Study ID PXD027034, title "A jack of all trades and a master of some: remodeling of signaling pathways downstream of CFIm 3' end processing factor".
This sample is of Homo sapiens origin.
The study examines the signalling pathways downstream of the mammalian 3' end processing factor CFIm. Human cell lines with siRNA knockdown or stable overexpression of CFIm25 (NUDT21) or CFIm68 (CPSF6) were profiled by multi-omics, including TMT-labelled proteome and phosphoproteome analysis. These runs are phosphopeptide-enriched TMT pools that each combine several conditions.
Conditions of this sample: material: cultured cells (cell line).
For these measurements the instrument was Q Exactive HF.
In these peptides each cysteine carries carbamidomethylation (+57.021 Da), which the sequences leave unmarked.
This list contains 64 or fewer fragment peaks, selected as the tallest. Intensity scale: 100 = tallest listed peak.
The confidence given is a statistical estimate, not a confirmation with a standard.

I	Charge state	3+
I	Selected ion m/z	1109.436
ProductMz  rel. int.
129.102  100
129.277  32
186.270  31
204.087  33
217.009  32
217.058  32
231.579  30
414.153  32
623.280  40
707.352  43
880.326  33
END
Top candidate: unidentified